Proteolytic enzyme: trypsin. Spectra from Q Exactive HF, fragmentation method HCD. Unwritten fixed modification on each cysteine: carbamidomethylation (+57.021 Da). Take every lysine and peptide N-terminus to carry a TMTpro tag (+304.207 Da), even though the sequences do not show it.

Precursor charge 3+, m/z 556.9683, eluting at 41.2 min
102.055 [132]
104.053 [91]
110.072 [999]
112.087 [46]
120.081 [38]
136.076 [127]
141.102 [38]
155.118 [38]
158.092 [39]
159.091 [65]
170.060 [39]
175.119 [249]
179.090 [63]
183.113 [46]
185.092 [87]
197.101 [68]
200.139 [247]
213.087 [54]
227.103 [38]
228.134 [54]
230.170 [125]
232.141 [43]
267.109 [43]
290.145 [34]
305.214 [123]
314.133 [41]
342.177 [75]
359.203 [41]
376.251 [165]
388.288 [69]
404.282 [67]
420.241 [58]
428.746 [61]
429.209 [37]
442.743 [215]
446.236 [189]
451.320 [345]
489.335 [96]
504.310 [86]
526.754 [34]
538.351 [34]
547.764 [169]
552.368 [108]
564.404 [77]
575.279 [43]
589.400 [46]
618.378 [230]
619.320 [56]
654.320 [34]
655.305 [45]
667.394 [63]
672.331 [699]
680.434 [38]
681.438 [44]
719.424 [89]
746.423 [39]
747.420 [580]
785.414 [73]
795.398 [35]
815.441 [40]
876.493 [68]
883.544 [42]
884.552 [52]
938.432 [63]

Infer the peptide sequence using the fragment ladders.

Precursor: m/z 556.9683; charge: 3+; neutral mass: 1667.883 Da.

y ladder (C-terminus first), start = water + proton (19.018):
y1 175.119: +156.101 = R
y3 359.203: +184.084 = a gap (could be P + S, in either order)
y4 446.236: +87.033 = S
y5 575.279: +129.043 = E
y6 672.331: +97.052 = P
y7 785.414: +113.083 = L/I
Between the last y ion and the whole peptide (MH+): 883.48 = residues left unassigned

b ladder, read from the N-terminal end, beginning with a proton (1.007):
b1 376.251: +375.244 = A with the terminal +304.21
b2 489.335: +113.084 = L/I
b3 618.378: +129.043 = E
b4 747.420: +129.042 = E

From b 747.420, y 785.414 and the neutral mass: 137.06 = H

Putting the steps together: ALEEHLPES[184.084 Da]R. This is not a full sequence. I and L are not distinguished.

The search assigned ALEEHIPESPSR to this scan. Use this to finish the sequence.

Gap 184.084 -> PS (184.085)
Its calculated mass is 1667.880 Da, and the precursor gives 1667.883.

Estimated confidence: 99%
Identified fragments:
102.055 imm(E)
110.072 imm(H)
112.087 imm(R-NH3)
158.092 y1-NH3
175.119 y1
185.092 int SP
227.103 int PE
267.109 int EH
305.214 cleaved tag
314.133 int PES
342.177 y3-NH3
359.203 y3
376.251 b1
429.209 y4-NH3
442.743 b5 2+
446.236 y4
489.335 b2
575.279 y5
618.378 b3
654.320 y6-H2O
655.305 y6-NH3
672.331 y6
719.424 a4
747.420 b4
785.414 y7